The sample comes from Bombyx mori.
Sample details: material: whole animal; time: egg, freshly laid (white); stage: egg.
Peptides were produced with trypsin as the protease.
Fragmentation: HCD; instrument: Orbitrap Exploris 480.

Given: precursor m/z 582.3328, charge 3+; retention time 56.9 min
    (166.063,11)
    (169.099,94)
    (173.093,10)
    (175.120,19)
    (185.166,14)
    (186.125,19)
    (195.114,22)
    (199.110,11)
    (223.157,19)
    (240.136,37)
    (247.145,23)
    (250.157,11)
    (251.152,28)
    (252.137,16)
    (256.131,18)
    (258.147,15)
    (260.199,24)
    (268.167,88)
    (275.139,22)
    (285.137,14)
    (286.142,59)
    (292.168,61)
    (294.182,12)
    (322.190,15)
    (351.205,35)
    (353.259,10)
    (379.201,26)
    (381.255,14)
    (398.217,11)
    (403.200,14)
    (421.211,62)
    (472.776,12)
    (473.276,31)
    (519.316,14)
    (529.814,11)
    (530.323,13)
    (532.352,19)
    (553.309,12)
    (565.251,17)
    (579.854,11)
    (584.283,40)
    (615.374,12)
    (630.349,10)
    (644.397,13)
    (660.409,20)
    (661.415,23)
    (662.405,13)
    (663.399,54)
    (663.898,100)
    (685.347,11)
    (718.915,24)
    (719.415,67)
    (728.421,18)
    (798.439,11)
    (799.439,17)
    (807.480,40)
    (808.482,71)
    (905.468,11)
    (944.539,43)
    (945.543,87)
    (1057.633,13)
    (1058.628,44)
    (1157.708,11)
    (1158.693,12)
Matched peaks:
* 260.20 = y2
* 268.17 = internal PAV
* 275.14 = b2-NH3
* 292.17 = b2
* 381.26 = internal PAVI
* 403.20 = b3-H2O
* 421.21 = b3
* 472.78 = y7^2
* 532.35 = y4
* 660.41 = y5
* 807.48 = y6
* 944.54 = y7
* 1057.63 = y8
Matches:
#1 YKEPAVIHFQSK[+57.0215]LK - 70%